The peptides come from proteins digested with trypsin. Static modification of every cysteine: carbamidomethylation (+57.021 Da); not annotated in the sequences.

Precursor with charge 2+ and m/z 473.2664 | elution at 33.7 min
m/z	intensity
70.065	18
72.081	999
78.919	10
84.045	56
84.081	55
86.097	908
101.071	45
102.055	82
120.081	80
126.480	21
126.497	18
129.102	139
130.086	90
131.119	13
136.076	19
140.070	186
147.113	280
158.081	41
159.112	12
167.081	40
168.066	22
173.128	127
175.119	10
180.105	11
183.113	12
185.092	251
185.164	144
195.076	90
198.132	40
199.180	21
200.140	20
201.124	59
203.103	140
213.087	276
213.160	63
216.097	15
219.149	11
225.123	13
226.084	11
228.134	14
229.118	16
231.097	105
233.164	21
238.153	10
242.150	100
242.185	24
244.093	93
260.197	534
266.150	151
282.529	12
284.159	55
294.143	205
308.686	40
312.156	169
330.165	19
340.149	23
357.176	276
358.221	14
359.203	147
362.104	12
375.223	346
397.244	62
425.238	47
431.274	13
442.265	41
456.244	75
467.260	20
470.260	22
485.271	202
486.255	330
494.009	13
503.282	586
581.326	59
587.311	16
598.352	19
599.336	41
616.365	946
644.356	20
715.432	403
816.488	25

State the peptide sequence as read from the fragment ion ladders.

The 2+ precursor at m/z 473.2664 corresponds to a neutral mass of 944.518 Da.

We read the y series from the C-terminus, starting from water plus a proton (19.018):
y1 147.113: +128.095 = K
y2 260.197: +113.084 = L/I
y3 375.223: +115.026 = D
y4 503.282: +128.059 = Q
y5 616.365: +113.083 = L/I
y6 715.432: +99.067 = V
y7 816.488: +101.056 = T
Between the last y ion and the whole peptide (MH+): 129.04 = E

b-ion series, N-terminus onward, starting at 1.007 (a proton):
b2 231.097: +230.090 = a gap that may be E + T, or M + V (this step gives no order)
b3 330.165: +99.068 = V

The matching peptide is ETVLQDLK; 944.518 Da is its calculated mass. These steps cannot tell L from I.

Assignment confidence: 0.99
Assignments:
m/z 72.081: immonium V
m/z 84.045: immonium E-H2O
m/z 84.081: immonium K-NH3
m/z 86.097: immonium L/I
m/z 101.071: immonium Q
m/z 102.055: a1+
m/z 129.102: y1-H2O+
m/z 130.086: y1-NH3+
m/z 147.113: y1+
m/z 173.128: int(TV-CO)
m/z 183.113: int(TV-H2O)
m/z 185.164: int(VL-CO)
m/z 201.124: int(TV)
m/z 203.103: a2+
m/z 213.087: b2-H2O+
m/z 213.160: int(VL)
m/z 216.097: int(QD-CO)
m/z 229.118: int(DL)
m/z 231.097: b2+
m/z 242.150: int(LQ)
m/z 242.185: y2-H2O+
m/z 244.093: int(QD)
m/z 260.197: y2+
m/z 308.686: y5++
m/z 312.156: b3-H2O+
m/z 330.165: b3+
m/z 357.176: int(LQD)
m/z 358.221: y6++
m/z 375.223: y3+
m/z 425.238: b4-H2O+
m/z 442.265: int(TVLQ)
m/z 456.244: int(VLQD)
m/z 470.260: int(LQDL)
m/z 485.271: y4-H2O+
m/z 486.255: y4-NH3+
m/z 503.282: y4+
m/z 598.352: y5-H2O+
m/z 599.336: y5-NH3+
m/z 616.365: y5+
m/z 715.432: y6+
m/z 816.488: y7+